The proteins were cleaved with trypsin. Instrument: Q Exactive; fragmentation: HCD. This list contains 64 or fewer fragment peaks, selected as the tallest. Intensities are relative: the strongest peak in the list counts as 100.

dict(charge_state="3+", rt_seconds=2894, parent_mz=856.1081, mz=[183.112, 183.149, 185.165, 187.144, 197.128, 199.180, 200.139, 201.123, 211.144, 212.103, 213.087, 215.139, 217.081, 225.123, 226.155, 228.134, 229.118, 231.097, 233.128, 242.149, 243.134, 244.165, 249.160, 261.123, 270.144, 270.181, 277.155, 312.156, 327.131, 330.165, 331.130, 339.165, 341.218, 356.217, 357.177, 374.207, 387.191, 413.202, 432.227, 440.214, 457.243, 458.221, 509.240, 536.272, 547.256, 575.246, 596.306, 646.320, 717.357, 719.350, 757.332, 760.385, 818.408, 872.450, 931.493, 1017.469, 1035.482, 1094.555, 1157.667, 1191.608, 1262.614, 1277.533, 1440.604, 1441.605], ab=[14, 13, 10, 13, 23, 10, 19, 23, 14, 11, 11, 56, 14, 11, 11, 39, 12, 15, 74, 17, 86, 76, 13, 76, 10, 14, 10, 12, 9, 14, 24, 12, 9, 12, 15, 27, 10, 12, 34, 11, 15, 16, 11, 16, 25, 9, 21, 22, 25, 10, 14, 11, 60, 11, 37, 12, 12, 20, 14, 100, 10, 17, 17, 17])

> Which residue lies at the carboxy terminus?
Lysine, K.

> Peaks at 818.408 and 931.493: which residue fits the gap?
Observed difference: 113.085. Matching residue: leucine or isoleucine (L/I). Residue mass: 113.084.

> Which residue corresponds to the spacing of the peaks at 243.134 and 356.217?
A residue mass of 113.084, that of leucine or isoleucine (L/I), matches the observed gap of 113.083.

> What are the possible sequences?
IELSSSTSTEINLPYITAVDGMPK
Probability: 0.99

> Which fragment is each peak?
| m/z | ion |
|---|---|
| 183.112 | internal LS-H2O |
| 183.149 | internal LP-CO |
| 200.139 | internal IN-CO |
| 201.123 | internal LS |
| 211.144 | internal LP |
| 213.087 | internal TE-H2O |
| 215.139 | a2+ |
| 225.123 | b2-H2O+ |
| 226.155 | y2-H2O+ |
| 228.134 | internal IN |
| 231.097 | internal TE |
| 233.128 | internal PY-CO |
| 243.134 | b2+ |
| 244.165 | y2+ |
| 249.160 | internal YI-CO |
| 261.123 | internal PY |
| 277.155 | internal YI |
| 312.156 | internal ELS-H2O |
| 330.165 | internal ELS |
| 339.165 | internal EIN-H2O |
| 341.218 | internal INL |
| 356.217 | b3+ |
| 357.177 | internal EIN |
| 374.207 | internal LPY |
| 432.227 | y4+ |
| 457.243 | y9-H2O++ |
| 458.221 | internal TEIN |
| 547.256 | y5+ |
| 596.306 | y11++ |
| 646.320 | y6+ |
| 717.357 | y7+ |
| 818.408 | y8+ |
| 872.450 | y16-H2O++ |
| 931.493 | y9+ |
| 1017.469 | b10-H2O+ |
| 1035.482 | b10+ |
| 1094.555 | y10+ |
| 1191.608 | y11+ |
| 1262.614 | b12+ |

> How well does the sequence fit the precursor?
The error is +5.5 ppm, given a calculated m/z of 856.1034.

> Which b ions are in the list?
b2, b3, b10 and b12.

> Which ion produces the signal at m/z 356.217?
At m/z 356.217: b3+, corresponding to the first 3 residues (IEL), charge 1+.